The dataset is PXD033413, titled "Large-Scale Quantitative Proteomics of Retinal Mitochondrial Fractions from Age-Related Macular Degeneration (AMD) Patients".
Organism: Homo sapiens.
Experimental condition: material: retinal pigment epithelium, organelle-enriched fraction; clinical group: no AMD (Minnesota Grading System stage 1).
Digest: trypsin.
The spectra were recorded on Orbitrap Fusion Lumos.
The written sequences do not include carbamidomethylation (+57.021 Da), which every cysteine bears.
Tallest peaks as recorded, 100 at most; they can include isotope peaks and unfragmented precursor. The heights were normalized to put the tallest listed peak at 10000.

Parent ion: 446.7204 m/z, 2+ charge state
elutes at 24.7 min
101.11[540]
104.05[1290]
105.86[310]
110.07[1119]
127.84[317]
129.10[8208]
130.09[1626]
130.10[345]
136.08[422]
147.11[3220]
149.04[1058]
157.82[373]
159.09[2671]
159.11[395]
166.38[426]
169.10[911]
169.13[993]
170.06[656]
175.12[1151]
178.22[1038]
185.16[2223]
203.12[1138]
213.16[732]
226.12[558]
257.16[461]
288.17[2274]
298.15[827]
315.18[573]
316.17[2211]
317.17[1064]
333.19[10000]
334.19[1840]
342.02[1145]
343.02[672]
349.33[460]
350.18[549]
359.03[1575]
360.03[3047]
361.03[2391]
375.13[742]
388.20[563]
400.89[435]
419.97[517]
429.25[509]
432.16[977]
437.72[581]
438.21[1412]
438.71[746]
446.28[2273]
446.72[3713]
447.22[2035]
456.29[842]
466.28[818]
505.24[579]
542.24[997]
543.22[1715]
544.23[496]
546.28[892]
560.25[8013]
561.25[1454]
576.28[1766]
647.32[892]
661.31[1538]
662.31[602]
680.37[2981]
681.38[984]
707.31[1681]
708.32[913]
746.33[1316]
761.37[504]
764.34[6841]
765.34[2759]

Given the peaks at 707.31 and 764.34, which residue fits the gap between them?
Delta = 57.03; match: glycine (G) (residue mass 57.02).

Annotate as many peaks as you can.
mz,ion
147.11,y1 +K
333.19,y2 +W
505.24,y4 +GD
576.28,y5 +A
707.31,y6 +M
764.34,y7 +G
388.20,b4
560.25,b6 +GD
746.33,b7 +W
129.10,y1-H2O
130.09,y1-NH3
315.18,y2-H2O
316.17,y2-NH3
169.10,b2-NH3
542.24,b6-H2O
543.22,b6-NH3
101.11,a1
437.72,parent-H2O^2+
438.21,parent-NH3^2+
446.72,parent^2+
375.13,internal-MAGD
104.05,Imm-M
159.09,Imm-W
130.10,y1-H2O 13C
317.17,y2-NH3 13C
334.19,y2 13C
438.71,parent-NH3^2+ 13C
447.22,parent^2+ 13C
561.25,b6 13C
708.32,y6 13C
765.34,y7 13C

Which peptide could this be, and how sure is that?
- KGMAGDWK: 99%

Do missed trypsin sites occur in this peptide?
Missed cleavages: 1; C-terminal to K1.

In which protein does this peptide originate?
Sulfotransferase 1A1 (SULT1A1, P50225), residues 258 to 265; the same sequence is also encoded elsewhere (other genes: 2).

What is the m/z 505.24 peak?
m/z 505.24 corresponds to y4, i.e. the last 4 residues (GDWK), charge 1+.

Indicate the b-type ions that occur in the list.
b4, b6 and b7.